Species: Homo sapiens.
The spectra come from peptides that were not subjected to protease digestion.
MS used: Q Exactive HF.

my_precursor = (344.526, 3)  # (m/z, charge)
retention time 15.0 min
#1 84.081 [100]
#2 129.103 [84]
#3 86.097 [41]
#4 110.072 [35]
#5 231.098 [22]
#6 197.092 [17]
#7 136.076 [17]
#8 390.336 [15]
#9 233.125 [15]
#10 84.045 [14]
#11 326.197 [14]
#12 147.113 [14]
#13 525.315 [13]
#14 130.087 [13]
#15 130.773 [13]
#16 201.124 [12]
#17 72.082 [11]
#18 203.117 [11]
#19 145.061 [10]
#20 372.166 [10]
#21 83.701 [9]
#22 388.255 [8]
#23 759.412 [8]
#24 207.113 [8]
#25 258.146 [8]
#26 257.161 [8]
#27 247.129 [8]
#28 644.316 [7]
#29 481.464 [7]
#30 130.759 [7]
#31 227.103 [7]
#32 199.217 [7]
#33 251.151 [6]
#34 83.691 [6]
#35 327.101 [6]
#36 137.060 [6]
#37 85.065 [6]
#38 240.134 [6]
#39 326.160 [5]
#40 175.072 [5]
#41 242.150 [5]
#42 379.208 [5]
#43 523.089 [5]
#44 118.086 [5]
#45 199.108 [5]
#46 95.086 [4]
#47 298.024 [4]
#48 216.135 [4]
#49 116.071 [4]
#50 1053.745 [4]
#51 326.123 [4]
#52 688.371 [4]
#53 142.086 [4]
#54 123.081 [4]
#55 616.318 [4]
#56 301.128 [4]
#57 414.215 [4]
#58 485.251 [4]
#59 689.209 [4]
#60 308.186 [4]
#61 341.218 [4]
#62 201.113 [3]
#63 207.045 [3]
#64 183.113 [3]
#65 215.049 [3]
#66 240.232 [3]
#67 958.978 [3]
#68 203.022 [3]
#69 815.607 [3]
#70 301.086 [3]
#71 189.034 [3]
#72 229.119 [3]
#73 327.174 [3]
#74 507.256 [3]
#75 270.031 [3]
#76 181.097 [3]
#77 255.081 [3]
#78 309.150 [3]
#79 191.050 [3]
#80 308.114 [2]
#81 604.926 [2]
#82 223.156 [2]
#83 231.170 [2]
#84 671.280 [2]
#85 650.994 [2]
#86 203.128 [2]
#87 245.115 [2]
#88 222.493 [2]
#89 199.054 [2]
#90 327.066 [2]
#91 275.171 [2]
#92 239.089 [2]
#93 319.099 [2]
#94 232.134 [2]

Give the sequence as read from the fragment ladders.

Precursor m/z = 344.526, charge = 3+, neutral mass = 1030.556 Da.

y series | from C-terminus | start H2O + H+ (19.018):
y1 147.113: +128.095 = K
y2 275.171: +128.058 = Q
y3 388.255: +113.084 = L/I
y4 525.315: +137.060 = H
y5 688.371: +163.056 = Y
y6 759.412: +71.041 = A
From the last y ion up to MH+: 272.15 = residues left unassigned

Take a proton (1.007) as the start and read the b series from the N-terminus:
b2 145.061: +144.054 = possibly G + S
b(n) 507.256: +362.195 = residues left unassigned
b(n) 644.316: +137.060 = H
Going from the last b ion to the whole peptide (MH+ minus water): 369.24 = residues left unassigned

b 145.061 plus y 759.412 differs from the neutral mass plus two protons by 128.10 = K

That gives [gap 144.054]KAYHLQK; these steps do not settle the rest. Mass does not tell L from I, so L stands for either.

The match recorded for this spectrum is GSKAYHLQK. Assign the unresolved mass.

144.054: GS, 144.053 by calculation
Whole peptide: calculated 1030.556 Da, measured 1030.556.

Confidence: very strong, 99%
Marked peaks: {"84.081": "Imm-K-NH3", "129.103": "y1-H2O", "86.097": "Imm-L/I", "110.072": "Imm-H", "136.076": "Imm-Y", "84.045": "Imm-Q-NH3", "147.113": "y1", "525.315": "y4", "130.087": "y1-NH3", "145.061": "b2", "372.166": "int. AYH", "388.255": "y3", "759.412": "y6", "258.146": "y2-NH3", "257.161": "y2-H2O", "644.316": "b6", "379.208": "int. HLQ", "688.371": "y5", "616.318": "a6", "414.215": "int. YHL", "485.251": "int. AYHL", "507.256": "b5", "275.171": "y2"}